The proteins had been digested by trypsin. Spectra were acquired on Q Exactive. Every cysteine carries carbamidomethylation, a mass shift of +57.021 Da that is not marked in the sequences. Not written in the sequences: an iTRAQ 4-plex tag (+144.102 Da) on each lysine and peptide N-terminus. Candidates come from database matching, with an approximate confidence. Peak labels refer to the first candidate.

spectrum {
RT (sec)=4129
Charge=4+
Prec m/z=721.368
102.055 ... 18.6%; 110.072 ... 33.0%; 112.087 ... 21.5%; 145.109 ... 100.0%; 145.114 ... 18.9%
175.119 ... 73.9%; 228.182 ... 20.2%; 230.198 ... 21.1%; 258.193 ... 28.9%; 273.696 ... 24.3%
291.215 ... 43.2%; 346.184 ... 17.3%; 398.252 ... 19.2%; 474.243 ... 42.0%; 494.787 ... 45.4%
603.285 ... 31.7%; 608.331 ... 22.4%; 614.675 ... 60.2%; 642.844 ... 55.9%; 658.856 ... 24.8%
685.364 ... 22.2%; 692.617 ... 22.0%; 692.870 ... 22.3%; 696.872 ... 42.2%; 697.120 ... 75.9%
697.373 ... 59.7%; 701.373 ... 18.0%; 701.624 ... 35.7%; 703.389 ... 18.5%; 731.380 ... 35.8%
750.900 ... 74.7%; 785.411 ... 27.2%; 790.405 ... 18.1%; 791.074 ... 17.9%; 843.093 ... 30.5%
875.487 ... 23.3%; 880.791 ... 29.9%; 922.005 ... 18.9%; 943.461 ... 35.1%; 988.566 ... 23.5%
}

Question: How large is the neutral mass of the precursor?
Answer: Evaluating 4 × (m/z − 1.00728) gives 2881.443 Da.

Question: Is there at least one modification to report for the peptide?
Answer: Yes, record phosphorylation on S12.

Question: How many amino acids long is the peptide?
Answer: 24 amino acid residues.

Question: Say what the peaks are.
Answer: 175.119 = y1 | 346.184 = y3 | 474.243 = y4 | 603.285 = y5 | 875.487 = y6 | 988.566 = y7 | 494.787 = y7 2+ | 658.856 = y10 2+ | 750.900 = y12 2+ | 258.193 = b1 | 731.380 = b8 | 943.461 = b10 | 608.331 = b11 2+ | 785.411 = y13-H3PO4 2+ | 398.252 = b3-H2O | 642.844 = b12-H3PO4 2+ | 230.198 = a1 | 703.389 = a8 | 696.872 = prec-H3PO4 4+ | 102.055 = immonium E | 112.087 = immonium R-NH3 | 145.109 = cleaved tag | 697.120 = prec-H3PO4 4+ isotope | 697.373 = prec-H3PO4 4+ 2nd isotope

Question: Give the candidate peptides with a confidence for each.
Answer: LGTGGGGSPDKS[Phospho]PSAQELKEQGNR
ID confidence: 98%

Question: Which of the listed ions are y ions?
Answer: y1, y3, y4, y5, y6, y7, y10 and y12.

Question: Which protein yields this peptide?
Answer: E3 ubiquitin-protein ligase CHIP (Stub1, Q9WUD1), residues 13 to 36.